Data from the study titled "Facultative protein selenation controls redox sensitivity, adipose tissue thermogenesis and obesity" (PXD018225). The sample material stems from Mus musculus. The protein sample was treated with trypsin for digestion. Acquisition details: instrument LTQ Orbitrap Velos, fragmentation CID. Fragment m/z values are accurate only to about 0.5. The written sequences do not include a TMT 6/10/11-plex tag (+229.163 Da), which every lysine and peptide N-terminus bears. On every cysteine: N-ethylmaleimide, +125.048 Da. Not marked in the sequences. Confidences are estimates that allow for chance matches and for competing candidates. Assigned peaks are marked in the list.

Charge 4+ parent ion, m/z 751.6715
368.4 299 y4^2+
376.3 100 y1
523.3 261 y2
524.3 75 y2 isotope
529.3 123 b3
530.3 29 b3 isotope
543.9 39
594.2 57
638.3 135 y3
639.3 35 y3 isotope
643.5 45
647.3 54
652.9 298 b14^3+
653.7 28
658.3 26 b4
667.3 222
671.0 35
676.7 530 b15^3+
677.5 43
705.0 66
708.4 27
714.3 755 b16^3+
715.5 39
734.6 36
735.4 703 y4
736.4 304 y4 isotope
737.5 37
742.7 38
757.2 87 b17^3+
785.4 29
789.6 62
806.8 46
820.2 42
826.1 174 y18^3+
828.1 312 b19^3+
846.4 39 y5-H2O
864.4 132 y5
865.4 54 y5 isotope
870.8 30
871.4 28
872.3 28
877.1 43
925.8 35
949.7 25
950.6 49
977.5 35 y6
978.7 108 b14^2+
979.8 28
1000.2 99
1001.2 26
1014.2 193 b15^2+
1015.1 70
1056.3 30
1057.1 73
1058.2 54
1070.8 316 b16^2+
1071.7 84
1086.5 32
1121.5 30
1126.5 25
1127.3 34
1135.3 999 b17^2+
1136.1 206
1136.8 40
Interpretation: IADENGKPRPAFSNALEPDFK
Probability: 0.99
Modifications: only the fixed ones; Chemical formula: C127[13C]12H218N31[15N]3O39; Calculated mass: 3002.6434 Da; Mass error: +4.5 ppm; Intensity explained: 75%; Taxon: Mus musculus; Observed mass: 3002.657 Da; Order not fixed by the main ion series: I1-D3, N5-N14